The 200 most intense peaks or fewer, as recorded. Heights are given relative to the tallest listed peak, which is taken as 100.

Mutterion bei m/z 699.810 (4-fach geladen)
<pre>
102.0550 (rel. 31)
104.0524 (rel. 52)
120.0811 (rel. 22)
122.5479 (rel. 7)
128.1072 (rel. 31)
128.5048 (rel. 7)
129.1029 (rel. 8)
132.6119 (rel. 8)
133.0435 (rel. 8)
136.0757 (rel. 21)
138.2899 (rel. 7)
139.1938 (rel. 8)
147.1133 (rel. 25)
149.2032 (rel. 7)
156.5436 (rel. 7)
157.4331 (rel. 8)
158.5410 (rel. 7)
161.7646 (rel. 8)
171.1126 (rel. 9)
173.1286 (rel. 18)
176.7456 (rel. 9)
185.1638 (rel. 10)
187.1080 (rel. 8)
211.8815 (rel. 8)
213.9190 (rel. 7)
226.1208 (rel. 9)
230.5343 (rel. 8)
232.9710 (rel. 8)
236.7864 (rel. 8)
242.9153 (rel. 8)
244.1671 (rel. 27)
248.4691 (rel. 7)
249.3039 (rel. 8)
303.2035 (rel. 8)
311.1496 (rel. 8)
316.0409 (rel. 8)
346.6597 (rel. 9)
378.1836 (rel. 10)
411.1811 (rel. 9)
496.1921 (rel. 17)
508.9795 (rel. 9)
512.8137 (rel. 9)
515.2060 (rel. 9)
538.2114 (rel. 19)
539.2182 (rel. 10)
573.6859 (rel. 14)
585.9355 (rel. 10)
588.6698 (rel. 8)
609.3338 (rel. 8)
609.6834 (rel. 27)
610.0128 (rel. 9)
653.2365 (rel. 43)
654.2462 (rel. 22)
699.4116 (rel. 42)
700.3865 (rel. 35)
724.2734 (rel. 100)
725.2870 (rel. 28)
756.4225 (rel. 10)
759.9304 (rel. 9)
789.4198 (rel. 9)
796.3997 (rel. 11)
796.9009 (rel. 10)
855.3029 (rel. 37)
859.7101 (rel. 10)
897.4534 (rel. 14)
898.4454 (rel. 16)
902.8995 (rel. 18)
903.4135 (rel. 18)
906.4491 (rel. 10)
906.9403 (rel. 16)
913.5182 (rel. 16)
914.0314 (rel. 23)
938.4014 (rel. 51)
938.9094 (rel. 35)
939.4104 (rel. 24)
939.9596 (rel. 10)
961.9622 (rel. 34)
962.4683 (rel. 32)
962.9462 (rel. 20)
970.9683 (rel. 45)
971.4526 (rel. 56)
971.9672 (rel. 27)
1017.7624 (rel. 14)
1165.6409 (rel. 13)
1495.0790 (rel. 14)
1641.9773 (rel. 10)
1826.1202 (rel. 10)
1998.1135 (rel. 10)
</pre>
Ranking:
  FGDKLC(+57.02)TVATLRETYGEMADC(+57.02)C(+57.02)AK | fairly confident
Modified residues: carbamidomethylation on C6, carbamidomethylation on C21 and carbamidomethylation on C22
Chemical formula: C116H186N32O40S4
Theoretical neutral mass: 2795.2387 Da
Explained intensity: 41%
From protein: Albumin (ALB, P02768)
Residues: 94-117
Order taken from the database: F1-V8, T10-G16, C22-A23
Fragment assignments:
- y6, 724.2734
- b17^2+, 971.4526
- immonium M, 104.0524
- y16^2+, 938.4014
- y5, 653.2365
- y7, 855.3029
- y16^2+ isotope, 938.9094
- immonium E, 102.0550
- y1, 147.1133
- y16^2+ 2nd isotope, 939.4104
- immonium F, 120.0811
- immonium Y, 136.0757
- b17-17^2+, 962.9462
- y4, 538.2114
- y15^2+, 902.8995
- b16-17^2+, 898.4454
- b16^2+, 906.9403
- y4 isotope, 539.2182
- y3, 378.1836
- y1-18, 129.1029
- immonium C(cam), 133.0435

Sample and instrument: Sample: Homo sapiens. Fragmentation was carried out by HCD.